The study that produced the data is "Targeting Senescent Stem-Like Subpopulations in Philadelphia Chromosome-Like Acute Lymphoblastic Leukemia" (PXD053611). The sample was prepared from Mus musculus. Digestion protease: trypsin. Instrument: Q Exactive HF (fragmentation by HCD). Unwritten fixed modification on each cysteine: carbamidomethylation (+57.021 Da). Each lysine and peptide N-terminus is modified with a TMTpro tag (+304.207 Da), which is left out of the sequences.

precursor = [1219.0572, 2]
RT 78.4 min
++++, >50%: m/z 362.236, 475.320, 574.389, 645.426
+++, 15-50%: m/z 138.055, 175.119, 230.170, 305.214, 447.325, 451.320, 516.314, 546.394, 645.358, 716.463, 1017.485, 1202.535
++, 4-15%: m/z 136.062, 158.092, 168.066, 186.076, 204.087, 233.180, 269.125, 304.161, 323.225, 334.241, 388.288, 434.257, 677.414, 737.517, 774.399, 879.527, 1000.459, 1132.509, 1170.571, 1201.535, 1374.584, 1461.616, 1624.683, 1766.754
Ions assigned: y1 = 175.119, y2 = 304.161, y4 = 516.314, y5 = 645.358, y6 = 774.399, y8 = 1017.485, y9 = 1132.509, b1 = 362.236, b2 = 475.320, b3 = 574.389, b4 = 645.426, b5 = 716.463, b6 = 879.527, y1-NH3 = 158.092, y8-NH3 = 1000.459, y10-H3PO4 = 1201.535, a1 = 334.241, a2 = 447.325, a3 = 546.394, cleaved tag = 305.214, y10-H3PO4+i = 1202.535
Sequence: GLVAAYSGDS[Phospho]DNEEELVER
Match probability: 85%
Close rivals: GLVAAYS[Phospho]GDSDNEEELVER (confidence 15%)
Mods: phosphorylation on S10 | Error: -0.8 ppm | Intensity explained: 74% | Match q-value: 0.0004 | From protein: RNA-binding protein 5 (Rbm5, Q91YE7) | Residues: 615-633 | Neutral mass: 2436.100 Da | Order not fixed by the main ion series: S7-S10, N12-E13, L16-V17